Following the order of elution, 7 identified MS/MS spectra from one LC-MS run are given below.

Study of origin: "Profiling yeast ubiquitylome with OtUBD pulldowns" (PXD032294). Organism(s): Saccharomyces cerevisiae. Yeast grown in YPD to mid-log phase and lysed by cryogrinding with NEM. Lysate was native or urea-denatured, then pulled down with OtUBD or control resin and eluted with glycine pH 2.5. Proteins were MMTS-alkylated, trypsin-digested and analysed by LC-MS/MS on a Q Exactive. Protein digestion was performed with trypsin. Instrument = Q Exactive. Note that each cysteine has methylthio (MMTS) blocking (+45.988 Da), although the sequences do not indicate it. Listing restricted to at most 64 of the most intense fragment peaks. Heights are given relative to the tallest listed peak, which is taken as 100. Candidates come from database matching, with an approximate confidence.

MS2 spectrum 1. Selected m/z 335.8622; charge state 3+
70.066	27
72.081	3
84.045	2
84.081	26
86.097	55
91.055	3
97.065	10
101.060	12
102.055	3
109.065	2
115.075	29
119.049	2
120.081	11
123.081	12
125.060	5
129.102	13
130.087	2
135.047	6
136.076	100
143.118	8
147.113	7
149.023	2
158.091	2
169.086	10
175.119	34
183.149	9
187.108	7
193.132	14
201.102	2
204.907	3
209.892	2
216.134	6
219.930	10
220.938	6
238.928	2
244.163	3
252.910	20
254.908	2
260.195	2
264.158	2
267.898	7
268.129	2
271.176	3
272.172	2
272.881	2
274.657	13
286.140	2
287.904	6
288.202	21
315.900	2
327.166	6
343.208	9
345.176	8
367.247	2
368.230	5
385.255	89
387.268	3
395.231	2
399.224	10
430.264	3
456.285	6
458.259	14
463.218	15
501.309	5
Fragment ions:
y1 +R: 175.119
y2 +L: 288.202
y3 +P: 385.255
y3++: 193.132
b2 +SK: 216.134
b3 +E: 345.176
b4 +L: 458.259
y1-NH3: 158.091
y2-NH3: 271.176
y3-H2O: 367.247
y3-NH3: 368.230
b3-H2O: 327.166
a4: 430.264
immonium P: 70.066
immonium E-H2O: 84.045
immonium K-NH3: 84.081
immonium L/I: 86.097
immonium E: 102.055
immonium Y: 136.076
Putative peptide: SKELYPLR, 0.99

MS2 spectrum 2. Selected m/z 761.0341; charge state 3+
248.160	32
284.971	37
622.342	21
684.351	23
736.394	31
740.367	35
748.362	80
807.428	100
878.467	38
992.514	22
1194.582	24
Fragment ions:
y2 +TK: 248.160
y6: 736.394
y7 +A: 807.428
y8 +A: 878.467
y9 +N: 992.514
b7: 748.362
Putative peptide: KKM(+15.99)DASAPNESNNAANNFLTK, 0.90

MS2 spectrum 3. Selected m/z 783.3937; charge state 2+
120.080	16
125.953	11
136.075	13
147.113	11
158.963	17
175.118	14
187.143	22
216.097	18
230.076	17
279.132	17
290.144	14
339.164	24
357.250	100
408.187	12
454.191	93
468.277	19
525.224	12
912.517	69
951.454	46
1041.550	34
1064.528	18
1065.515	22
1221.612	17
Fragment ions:
y1 +K: 147.113
y3 +PL: 357.250
y9: 912.517
y10 +E: 1041.550
b3 +(-17.03)-QLN: 339.164
b4 +D: 454.191
b5 +A: 525.224
y4-NH3: 468.277
int ND: 230.076
Putative peptide: (-17.03)-QLNDAEGDAALQPLK, 0.90

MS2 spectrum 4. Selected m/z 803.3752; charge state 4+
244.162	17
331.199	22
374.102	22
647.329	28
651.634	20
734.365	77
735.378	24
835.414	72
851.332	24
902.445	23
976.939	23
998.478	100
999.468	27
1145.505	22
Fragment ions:
y2 +PK: 244.162
y7: 647.329
y8 +S: 734.365
y9 +T: 835.414
y10 +Y: 998.478
y11 +M(+15.99): 1145.505
b16++: 902.445
b17++ +C: 976.939
b17+++: 651.634
Putative peptide: AKDEVELHFPKPEDPACIM(+15.99)YTSGSTGTPK, 0.90

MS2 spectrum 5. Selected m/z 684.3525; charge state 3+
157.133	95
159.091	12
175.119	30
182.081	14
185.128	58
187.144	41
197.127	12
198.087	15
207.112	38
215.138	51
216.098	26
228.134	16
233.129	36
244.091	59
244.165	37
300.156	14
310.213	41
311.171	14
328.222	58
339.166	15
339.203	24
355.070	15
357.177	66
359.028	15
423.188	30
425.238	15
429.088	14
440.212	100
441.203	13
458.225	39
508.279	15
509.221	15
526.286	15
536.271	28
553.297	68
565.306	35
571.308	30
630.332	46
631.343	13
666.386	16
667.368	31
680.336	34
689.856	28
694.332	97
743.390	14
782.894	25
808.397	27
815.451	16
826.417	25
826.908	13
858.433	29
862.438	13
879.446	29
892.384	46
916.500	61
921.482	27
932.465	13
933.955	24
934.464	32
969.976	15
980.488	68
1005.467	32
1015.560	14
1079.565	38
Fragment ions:
y1 +R: 175.119
y5: 694.332
y7 +GK: 879.446
y8 +T: 980.488
y9 +V: 1079.565
y12++ +GEL: 689.856
y13++ +W: 782.894
y14++ +S: 826.417
y17++ +GSA: 933.955
b2 +LA: 185.128
y5-CH4SO: 630.332
y7-CH4SO: 815.451
y7-NH3: 862.438
y8-CH4SO: 916.500
y9-CH4SO: 1015.560
b4-H2O: 311.171
a2: 157.133
int AGS-H2O: 198.087
int AGS: 216.098
int GEL: 300.156
immonium W: 159.091
y17++ isotope: 934.464
Putative peptide: LAGSASWGELVTGKPQM(+15.99)FR, 0.99

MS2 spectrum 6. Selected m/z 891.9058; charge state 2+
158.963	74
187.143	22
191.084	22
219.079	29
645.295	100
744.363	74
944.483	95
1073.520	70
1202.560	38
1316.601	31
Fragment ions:
y5: 645.295
y6 +V: 744.363
y8 +SI: 944.483
y9 +E: 1073.520
y10 +E: 1202.560
y11 +N: 1316.601
b2 +SM: 219.079
a2: 191.084
Putative peptide: SMFTNEESIVSYYGR, 0.99

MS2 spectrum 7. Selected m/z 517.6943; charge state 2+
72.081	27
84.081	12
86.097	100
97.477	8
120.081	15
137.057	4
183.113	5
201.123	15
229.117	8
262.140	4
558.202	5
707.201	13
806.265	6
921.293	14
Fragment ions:
y2 +DK: 262.140
y4 +CF: 558.202
y5 +C: 707.201
y6 +V: 806.265
y7 +D: 921.293
b2 +ID: 229.117
a2: 201.123
immonium V: 72.081
immonium K-NH3: 84.081
immonium L/I: 86.097
immonium F: 120.081
Putative peptide: IDVCCFDK, 0.99